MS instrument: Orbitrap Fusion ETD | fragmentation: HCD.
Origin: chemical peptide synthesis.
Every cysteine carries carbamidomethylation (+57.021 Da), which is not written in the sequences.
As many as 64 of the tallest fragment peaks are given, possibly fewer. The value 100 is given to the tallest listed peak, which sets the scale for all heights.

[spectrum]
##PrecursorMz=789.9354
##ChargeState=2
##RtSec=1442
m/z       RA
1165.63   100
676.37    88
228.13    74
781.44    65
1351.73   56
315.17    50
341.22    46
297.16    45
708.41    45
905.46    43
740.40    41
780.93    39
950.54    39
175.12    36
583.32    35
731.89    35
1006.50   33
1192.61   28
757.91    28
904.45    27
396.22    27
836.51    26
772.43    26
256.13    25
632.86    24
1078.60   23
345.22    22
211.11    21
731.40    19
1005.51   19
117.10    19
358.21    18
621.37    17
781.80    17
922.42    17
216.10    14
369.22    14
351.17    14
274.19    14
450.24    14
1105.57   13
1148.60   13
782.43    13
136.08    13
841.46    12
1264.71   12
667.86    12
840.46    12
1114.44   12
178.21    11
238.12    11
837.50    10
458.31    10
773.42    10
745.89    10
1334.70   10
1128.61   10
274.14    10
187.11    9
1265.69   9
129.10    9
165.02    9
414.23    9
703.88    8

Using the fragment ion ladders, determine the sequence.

Precursor m/z = 789.9354, charge = 2+, neutral mass = 1577.856 Da.

From the C-terminus, the y series, with water plus one proton (19.018) as its origin:
y1 175.12: +156.10 = R
y2 274.19: +99.07 = V
y3 345.22: +71.03 = A
y4 458.31: +113.09 = L/I
y5 621.37: +163.06 = Y
y6 708.41: +87.04 = S
y7 836.51: +128.10 = K
y8 950.54: +114.03 = N
y9 1078.60: +128.06 = Q
y10 1165.63: +87.03 = S
y11 1264.71: +99.08 = V
y12 1351.73: +87.02 = S
Last y ion to MH+: 227.13 = a gap that may be A + R, or L/I + N, or Q + V (this step gives no order)

b series, read from the N-terminus, beginning at a proton (1.007):
b2 228.13: +227.12 = a gap that may be A + R, or L/I + N, or Q + V (this step gives no order)
b3 315.17: +87.04 = S
b4 414.23: +99.06 = V

Combined: [gap 227.12]SVSQNKSYLAVR. These steps give only the mass of each gap. L stands for leucine or isoleucine, which have the same mass.

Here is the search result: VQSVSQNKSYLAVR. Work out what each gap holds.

- VQ: calculated 227.127, observed 227.12
Peptide mass: 1577.853 Da (calculated).

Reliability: 99%
Fragment matches:
  1165.63 y10
  676.37 y12 2+
  228.13 b2
  781.44 precursor-H2O 2+ M+1
  1351.73 y12
  315.17 b3
  297.16 b3-H2O
  708.41 y6
  740.40 y13 2+
  780.93 precursor-H2O 2+
  950.54 y8
  175.12 y1
  583.32 y10 2+
  731.89 y13-NH3 2+
  396.22 b4-H2O
  836.51 y7
  256.13 internal SVS-H2O
  632.86 y11 2+
  1078.60 y9
  345.22 y3
  211.11 b2-NH3
  731.40 y13-H2O 2+
  621.37 y5
  216.10 internal QS
  274.19 y2
  1148.60 y10-NH3
  136.08 Y immonium
  1264.71 y11
  667.86 y12-NH3 2+
  837.50 y7 M+1
  458.31 y4
  1334.70 y12-NH3
  274.14 internal SVS
  187.11 internal SV
  414.23 b4